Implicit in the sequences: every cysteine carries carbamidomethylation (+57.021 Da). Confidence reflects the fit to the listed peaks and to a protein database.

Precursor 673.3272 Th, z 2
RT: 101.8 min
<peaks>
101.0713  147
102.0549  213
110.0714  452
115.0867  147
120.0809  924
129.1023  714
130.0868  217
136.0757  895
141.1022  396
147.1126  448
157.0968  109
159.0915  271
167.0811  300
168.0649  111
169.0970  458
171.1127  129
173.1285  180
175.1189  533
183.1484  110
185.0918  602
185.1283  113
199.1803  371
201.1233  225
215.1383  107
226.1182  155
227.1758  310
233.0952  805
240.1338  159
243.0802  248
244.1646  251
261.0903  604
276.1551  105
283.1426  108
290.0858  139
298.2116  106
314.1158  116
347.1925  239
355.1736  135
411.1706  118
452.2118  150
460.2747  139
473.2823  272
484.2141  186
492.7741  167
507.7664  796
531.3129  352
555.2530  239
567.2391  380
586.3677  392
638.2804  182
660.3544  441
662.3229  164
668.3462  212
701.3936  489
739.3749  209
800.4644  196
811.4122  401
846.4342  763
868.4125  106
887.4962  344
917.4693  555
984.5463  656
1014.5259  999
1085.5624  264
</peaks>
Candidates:
#1 EMAPAWEALAEK	99%
Mods: none | Molecular formula: C60H92N14O19S | Mass error: +1.1 ppm | Matched intensity: 43% | Bond coverage: 10 of 11 | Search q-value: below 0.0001 | Organism: Mus musculus | Neutral mass: 1344.640 Da
Fragment annotation: 102.05 = a1; 129.10 = y1-H2O; 130.09 = y1-NH3; 147.11 = y1; 159.09 = Imm-W; 233.10 = a2; 240.13 = int. APA; 243.08 = b2-H2O; 261.09 = b2; 276.16 = y2; 314.12 = b3-H2O; 347.19 = y3; 355.17 = int. PAW; 411.17 = b4-H2O; 460.27 = y4; 507.77 = y9^2; 531.31 = y5; 555.25 = int. PAWEA; 660.35 = y6; 846.43 = y7; 917.47 = y8; 1014.53 = y9; 1085.56 = y10
Apparently also in the isolation window: ILATPPQEDAPSVDIANIR (3+, m/z 674.03): 175.12 = y1; 227.18 = b2; 298.21 = b3; 473.28 = y4; 586.37 = y5; 701.39 = y6; 800.46 = y7; 887.50 = y8; 984.55 = y9

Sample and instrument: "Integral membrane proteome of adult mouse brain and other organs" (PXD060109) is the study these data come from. The biological material was derived from Mus musculus. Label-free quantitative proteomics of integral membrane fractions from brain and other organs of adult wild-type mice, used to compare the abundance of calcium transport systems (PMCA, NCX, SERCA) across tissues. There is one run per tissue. The enzyme used for digestion was trypsin.